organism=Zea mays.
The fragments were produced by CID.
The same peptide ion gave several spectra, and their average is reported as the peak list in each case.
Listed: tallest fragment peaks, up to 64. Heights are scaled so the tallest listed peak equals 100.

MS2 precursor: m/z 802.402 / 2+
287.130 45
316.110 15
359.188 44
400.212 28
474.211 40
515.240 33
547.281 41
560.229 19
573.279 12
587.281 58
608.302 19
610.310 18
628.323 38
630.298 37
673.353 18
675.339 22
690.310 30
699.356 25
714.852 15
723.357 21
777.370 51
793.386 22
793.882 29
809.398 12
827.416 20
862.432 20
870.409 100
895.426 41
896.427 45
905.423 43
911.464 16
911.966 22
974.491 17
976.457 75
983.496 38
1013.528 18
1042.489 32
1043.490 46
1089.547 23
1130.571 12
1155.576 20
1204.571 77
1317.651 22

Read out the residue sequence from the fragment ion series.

The precursor's neutral mass is 1602.789 Da, given m/z 802.402 and charge 2+.

y ions, from the C-terminus, starting at water plus a proton (19.018):
y(n) 359.188: +340.170 = unidentified residues
y(n) 474.211: +115.023 = D
y(n) 573.279: +99.068 = V
y(n) 630.298: +57.019 = G
y(n) 777.370: +147.072 = F
y(n) 905.423: +128.053 = Q
y(n) 976.457: +71.034 = A
y(n) 1089.547: +113.090 = L/I
y(n) 1204.571: +115.024 = D
y(n) 1317.651: +113.080 = L/I
Final y -> MH+: 286.15 = unidentified residues

For the b series, read from the N-terminus and start from a proton (1.007):
b(n) 287.130: +286.123 = unidentified residues
b(n) 400.212: +113.082 = L/I
b(n) 515.240: +115.028 = D
b(n) 628.323: +113.083 = L/I
b(n) 699.356: +71.033 = A
b(n) 827.416: +128.060 = Q
b(n) 974.491: +147.075 = F
b(n) 1130.571: +156.080 = a mass that would fit G + V

These steps get as far as {286.123}LDLAQFGVD{340.170}, leaving the gaps open. Mass does not tell L from I, so L stands for either.

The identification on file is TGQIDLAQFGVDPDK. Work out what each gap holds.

286.123 Da is TGQ, whose residues add up to 286.128.
340.170 Da is PDK, whose residues add up to 340.175.
The whole peptide comes to 1602.789 Da, against 1602.789 measured.

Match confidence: confident, 99%
Annotation:
287.130  b3
359.188  y3
400.212  b4
474.211  y4
515.240  b5
573.279  y5
610.310  b6-H2O
628.323  b6
630.298  y6
699.356  b7
714.852  y13-NH3^2+
723.357  y13^2+
777.370  y7
793.386  precursor-H2O^2+
793.882  precursor-NH3^2+
809.398  b8-H2O
827.416  b8
905.423  y8
974.491  b9
976.457  y9
1089.547  y10
1130.571  b11
1204.571  y11
1317.651  y12